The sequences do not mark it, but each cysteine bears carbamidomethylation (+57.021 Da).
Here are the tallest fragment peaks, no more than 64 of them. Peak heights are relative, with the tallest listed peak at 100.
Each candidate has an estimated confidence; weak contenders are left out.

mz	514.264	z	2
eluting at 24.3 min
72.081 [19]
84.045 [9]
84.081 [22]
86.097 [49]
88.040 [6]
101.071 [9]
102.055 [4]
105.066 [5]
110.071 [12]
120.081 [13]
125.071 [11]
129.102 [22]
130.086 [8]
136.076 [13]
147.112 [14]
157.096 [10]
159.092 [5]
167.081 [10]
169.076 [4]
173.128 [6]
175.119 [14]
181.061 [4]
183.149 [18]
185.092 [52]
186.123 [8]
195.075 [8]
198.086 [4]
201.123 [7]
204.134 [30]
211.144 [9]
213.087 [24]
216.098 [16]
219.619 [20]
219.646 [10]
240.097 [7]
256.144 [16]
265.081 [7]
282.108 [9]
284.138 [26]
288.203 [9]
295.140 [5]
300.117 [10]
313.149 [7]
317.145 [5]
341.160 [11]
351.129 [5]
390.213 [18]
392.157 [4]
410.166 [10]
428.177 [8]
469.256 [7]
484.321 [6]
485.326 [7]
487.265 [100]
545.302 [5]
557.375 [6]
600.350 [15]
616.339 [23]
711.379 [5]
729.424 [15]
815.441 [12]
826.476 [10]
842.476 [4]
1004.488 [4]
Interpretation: DPSQIPWGK - very strong, 99%
Calculated mass: 1026.5134 Da | Intensity explained: 68% | Bonds covered: 7 of 8 | Species: Plasmodium falciparum | Measured neutral mass: 1026.513 Da | Residues whose order the peaks leave open: D1-P2
Peak annotations:
- imm(Q-NH3), 84.045
- imm(K-NH3), 84.081
- imm(L/I), 86.097
- a1, 88.040
- imm(Q), 101.071
- y1-H2O, 129.102
- y1-NH3, 130.086
- y1, 147.112
- imm(W), 159.092
- IP-CO internal, 183.149
- a2, 185.092
- y2-H2O, 186.123
- b2-H2O, 195.075
- SQ-H2O internal, 198.086
- y2, 204.134
- IP internal, 211.144
- b2, 213.087
- SQ internal, 216.098
- PW-CO internal, 256.144
- b3-H2O, 282.108
- PW internal, 284.138
- PSQ-H2O internal, 295.140
- b3, 300.117
- PSQ internal, 313.149
- PWG internal, 341.160
- y3, 390.213
- b4-H2O, 410.166
- b4, 428.177
- y4-H2O, 469.256
- y4, 487.265
- y5, 600.350
- y6-NH3, 711.379
- y7, 815.441

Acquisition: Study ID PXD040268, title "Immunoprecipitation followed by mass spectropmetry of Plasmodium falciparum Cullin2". Material from Plasmodium falciparum 3D7 was analysed. Conditions of this sample: material: asexual blood-stage parasites (saponin-isolated); genotype: PfCullin-2-cDDHA knock-in (HA-tagged); treatment: bait PfCullin-2-HA; extract: anti-HA immunoprecipitate. Digestion protease: trypsin. Note that the data were acquired on Q Exactive HF with HCD fragmentation.